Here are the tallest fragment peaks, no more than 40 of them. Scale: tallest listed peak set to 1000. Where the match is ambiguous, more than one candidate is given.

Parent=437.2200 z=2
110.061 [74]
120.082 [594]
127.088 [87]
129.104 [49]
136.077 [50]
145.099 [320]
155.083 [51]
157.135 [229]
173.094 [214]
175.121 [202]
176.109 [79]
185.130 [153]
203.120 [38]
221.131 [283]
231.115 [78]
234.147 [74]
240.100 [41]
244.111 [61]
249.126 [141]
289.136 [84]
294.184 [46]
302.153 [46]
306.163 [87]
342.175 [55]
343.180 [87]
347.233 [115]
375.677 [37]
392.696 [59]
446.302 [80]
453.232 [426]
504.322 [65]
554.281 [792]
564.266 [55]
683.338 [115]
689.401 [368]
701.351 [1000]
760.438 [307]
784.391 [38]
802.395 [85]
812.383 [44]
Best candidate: ATFTFMR - 99%
Modifications: none
Elemental formula: C40H60N10O10S
Calculated monoisotopic mass: 872.4215 Da
Intensity explained: 69%
Cleavages seen: 6 of 6
Neutral mass: 872.425 Da
Peaks accounted for:
175.121  y1
306.163  y2
453.232  y3
554.281  y4
701.351  y5
802.395  y6
173.094  b2
289.136  y2-NH3
683.338  y5-H2O
342.175  y5-H2O++
784.391  y6-H2O
392.696  y6-H2O++
155.083  b2-H2O
302.153  b3-H2O
145.099  a2
221.131  int TF-CO
231.115  int TF-H2O
249.126  int TF
120.082  imm(F)

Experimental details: Source organism: Homo sapiens. MS/MS fragmentation: HCD.